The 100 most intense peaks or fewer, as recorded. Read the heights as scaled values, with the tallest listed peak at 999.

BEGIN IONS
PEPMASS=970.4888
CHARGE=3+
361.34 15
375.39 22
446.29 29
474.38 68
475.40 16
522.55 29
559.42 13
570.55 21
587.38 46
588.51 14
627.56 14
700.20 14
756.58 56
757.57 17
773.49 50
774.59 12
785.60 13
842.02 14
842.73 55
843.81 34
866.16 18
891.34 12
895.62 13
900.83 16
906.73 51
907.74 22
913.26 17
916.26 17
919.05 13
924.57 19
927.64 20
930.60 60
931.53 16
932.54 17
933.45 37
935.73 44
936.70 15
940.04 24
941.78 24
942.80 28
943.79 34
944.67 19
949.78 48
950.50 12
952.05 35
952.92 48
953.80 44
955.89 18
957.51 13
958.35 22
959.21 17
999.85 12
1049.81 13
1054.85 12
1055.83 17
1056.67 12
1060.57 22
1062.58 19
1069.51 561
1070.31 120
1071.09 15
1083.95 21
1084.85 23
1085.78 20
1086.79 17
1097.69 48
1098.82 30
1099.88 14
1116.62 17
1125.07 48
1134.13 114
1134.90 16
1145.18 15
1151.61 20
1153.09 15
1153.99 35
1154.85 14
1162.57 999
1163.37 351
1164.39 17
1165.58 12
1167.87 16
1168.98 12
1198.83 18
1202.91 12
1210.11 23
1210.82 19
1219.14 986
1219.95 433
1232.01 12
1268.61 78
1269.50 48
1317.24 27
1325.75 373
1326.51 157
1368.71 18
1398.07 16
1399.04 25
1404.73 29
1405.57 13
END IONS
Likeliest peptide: IM(ox)NVIGEPIDEIGDFVTDHYLPIHR, probability 99%
Mods: oxidation on M2
Precursor error: +0.6 ppm
Intensity explained: 31%
Order not shown by the fragments: M2-N3, G6-E7, P8-T17, H19-L21, P22-R25
Fragment annotation: b3 at 375.39; b4 at 474.38; b4 13C at 475.40; y4 at 522.55; b5 at 587.38; b5 13C at 588.51; b7 at 773.49; b7 13C at 774.59; b17 2+ at 930.60; y7 at 935.73; y7 13C at 936.70; y18 2+ at 1069.51; y20 2+ at 1162.57; y24 2+ at 1399.04

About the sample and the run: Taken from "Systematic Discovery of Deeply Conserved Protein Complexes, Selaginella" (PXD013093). The origin of the sample is Selaginella moellendorffii. Experimental condition: run type: fraction series; material: green tissue; extract: native protein extract, size exclusion chromatography; fraction: SEC fraction 05. The protease here was trypsin. The instrument in this experiment was Orbitrap Fusion Lumos. Fragment masses are of low resolution, good to about 0.5 m/z.